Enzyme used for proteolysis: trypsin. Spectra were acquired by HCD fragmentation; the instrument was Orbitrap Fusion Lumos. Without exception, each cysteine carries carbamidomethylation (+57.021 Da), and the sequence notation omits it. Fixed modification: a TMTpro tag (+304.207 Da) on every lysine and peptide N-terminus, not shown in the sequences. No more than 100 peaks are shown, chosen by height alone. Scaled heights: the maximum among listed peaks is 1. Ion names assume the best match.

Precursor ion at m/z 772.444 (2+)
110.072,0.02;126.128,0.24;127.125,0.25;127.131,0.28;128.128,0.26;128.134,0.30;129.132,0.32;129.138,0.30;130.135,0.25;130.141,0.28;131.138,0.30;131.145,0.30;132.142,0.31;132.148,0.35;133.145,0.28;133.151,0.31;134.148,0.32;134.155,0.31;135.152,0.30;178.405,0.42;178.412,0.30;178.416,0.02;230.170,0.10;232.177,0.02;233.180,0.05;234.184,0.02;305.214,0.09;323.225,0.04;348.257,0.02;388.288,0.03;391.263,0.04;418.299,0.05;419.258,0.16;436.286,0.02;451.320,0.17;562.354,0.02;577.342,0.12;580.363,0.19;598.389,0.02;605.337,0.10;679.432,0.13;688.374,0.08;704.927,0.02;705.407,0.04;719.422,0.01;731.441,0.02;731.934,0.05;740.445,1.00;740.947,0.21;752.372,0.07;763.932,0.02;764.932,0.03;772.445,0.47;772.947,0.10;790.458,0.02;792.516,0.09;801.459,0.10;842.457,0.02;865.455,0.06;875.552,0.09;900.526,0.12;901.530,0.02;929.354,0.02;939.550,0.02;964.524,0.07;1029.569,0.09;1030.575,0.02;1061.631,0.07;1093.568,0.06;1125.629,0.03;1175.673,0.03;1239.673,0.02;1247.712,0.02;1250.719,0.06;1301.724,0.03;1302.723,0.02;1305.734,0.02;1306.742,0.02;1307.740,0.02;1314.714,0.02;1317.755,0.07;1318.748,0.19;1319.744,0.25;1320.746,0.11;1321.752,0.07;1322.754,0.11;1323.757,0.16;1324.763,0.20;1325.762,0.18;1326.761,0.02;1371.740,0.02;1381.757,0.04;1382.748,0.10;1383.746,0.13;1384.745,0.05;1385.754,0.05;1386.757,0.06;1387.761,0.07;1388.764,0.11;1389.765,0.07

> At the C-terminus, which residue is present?
The residue is lysine (K).

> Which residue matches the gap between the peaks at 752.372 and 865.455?
The interval measures 113.083 and matches leucine or isoleucine (L/I), residue mass 113.084.

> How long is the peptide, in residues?
7 residues in total.

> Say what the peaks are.
precursor-CH4SO++	740.445
precursor++	772.445
reporter	132.148
reporter	134.148
reporter	129.132
reporter	133.151
reporter	132.142
reporter	134.155
reporter	131.145
reporter	131.138
reporter	128.134
reporter	135.152
reporter	129.138
reporter	133.145
reporter	130.141
reporter	127.131
reporter	128.128
reporter	127.125
reporter	130.135
reporter	126.128
precursor-CH4SO++ isotope	740.947
y(2)	580.363
y(1)	451.320
b(1)	419.258
y(3)	679.432
b(5)-CH4SO	900.526
a(2)	577.342
b(2)	605.337
precursor++ isotope	772.947
b(4)-CH4SO	801.459
y(4)	792.516
y(5)-CH4SO	875.552
tag ion	305.214
b(6)-CH4SO	1029.569
b(3)-CH4SO	688.374
b(5)	964.524
b(3)	752.372
y(6)-CH4SO	1061.631
b(4)	865.455
b(6)	1093.568
a(1)	391.263
y(6)	1125.629
precursor-NH3++	763.932
y(2)-H2O	562.354
b(5)-CH4SO isotope	901.530
y(5)	939.550
b(6)-CH4SO isotope	1030.575

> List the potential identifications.
#1 NWM(+15.99)LVEK - almost certain